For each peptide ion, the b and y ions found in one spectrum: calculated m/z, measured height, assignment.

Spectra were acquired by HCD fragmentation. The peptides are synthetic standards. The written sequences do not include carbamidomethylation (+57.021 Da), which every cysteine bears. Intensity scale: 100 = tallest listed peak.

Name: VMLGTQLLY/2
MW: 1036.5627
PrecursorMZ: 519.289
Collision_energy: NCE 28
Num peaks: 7
182.081 100 y1
231.116 11 b2
295.165 21 y2
344.200 6 b3
630.328 27 b6
743.412 48 b7
856.496 14 b8

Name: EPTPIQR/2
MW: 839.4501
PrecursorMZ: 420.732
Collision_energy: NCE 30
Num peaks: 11
175.119 16 y1
227.103 1 b2
257.161 76 y4++
303.178 36 y2
307.685 8 y5++
328.150 1 b3
356.211 2 y6++
416.262 25 y3
513.314 100 y4
614.362 26 y5
711.415 2 y6

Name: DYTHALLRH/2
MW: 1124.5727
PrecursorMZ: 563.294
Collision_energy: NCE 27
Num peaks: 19
156.077 80 y1
279.098 25 b2
305.195 8 y5++
312.178 21 y2
373.725 100 y6++
380.145 10 b3
424.248 92 y7++
425.262 24 y3
485.759 36 b8++
505.780 58 y8++
517.204 26 b4
538.346 54 y4
588.241 31 b5
609.383 88 y5
701.325 14 b6
746.442 40 y6
814.409 8 b7
847.490 17 y7
970.510 35 b8

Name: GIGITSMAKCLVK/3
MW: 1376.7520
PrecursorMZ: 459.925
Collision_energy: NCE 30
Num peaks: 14
147.113 29 y1
171.113 41 b2
228.134 6 b3
246.181 10 y2
425.238 3 y7++
468.754 15 y8++
519.278 67 y9++
575.820 6 y10++
604.331 100 y11++
647.391 8 y5
718.428 24 y6
849.469 15 y7
936.501 22 y8
1037.548 27 y9

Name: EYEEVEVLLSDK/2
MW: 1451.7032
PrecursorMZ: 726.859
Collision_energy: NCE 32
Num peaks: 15
147.113 10 y1
262.140 16 y2
293.113 29 b2
349.172 65 y3
422.156 14 b3
462.256 57 y4
551.198 6 b4
575.340 58 y5
650.267 2 b5
674.408 45 y6
779.309 3 b6
803.451 100 y7
902.519 75 y8
1031.562 54 y9
1160.604 54 y10

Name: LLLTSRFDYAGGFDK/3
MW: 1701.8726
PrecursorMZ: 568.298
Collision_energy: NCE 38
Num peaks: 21
147.113 76 y1
227.175 82 b2
262.140 100 y2
340.259 2 b3
409.208 22 y3
466.230 20 y4
523.251 41 y5
594.288 23 y6
631.794 14 y11++
682.318 50 y12++
721.377 17 b13++
738.859 84 y13++
757.352 18 y7
795.402 21 y14++
872.378 5 y8
946.536 5 b8
1019.447 7 y9
1109.599 1 b9
1175.548 1 y10
1262.580 2 y11
1363.628 3 y12